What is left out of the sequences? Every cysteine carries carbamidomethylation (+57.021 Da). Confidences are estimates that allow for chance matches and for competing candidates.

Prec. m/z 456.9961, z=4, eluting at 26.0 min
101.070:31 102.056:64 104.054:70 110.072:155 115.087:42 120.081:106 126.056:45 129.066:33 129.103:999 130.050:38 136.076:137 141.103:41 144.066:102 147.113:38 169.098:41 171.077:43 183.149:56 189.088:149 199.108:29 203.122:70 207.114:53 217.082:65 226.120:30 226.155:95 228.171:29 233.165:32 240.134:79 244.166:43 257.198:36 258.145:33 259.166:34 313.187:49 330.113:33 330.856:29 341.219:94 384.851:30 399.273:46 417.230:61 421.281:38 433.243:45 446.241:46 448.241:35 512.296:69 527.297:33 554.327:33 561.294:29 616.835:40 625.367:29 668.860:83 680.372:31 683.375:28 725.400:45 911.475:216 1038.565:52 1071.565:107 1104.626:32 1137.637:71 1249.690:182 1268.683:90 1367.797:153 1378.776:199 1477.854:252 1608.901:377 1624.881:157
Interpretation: DTMVKEQKGKGPGGAPPK 0.90
Mods: none
Intensity explained: 48%
Backbone bonds with an ion: 8 of 17
From protein: Gastrokine-1 (Gkn1, Q9CR36)
Position in protein: 98-115
Protein's organism: Mus musculus
Observed mass: 1823.955 Da
Order not shown by the fragments: D1-T2, K5-K8, G9-K10, G11-A15
What each peak is:
y1-H2O+ 129.103
y16+ 1608.901
y15+ 1477.854
y14+ 1378.776
a2+ 189.088
y2-H2O+ 226.155
y3+ 341.219
imm M 104.054
b2+ 217.082
imm E 102.056
y10++ 433.243
y2+ 244.166
y13-H2O++ 616.835
y1+ 147.113
b3-H2O+ 330.113
y12-NH3+ 1104.626
y8+ 680.372
imm Q 101.070
internal-GAP 226.120

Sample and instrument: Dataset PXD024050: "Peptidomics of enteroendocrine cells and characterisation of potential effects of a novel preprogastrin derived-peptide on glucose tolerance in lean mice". Origin (species): Mus musculus. There was no protease digestion in this experiment. Note that the instrument was Q Exactive.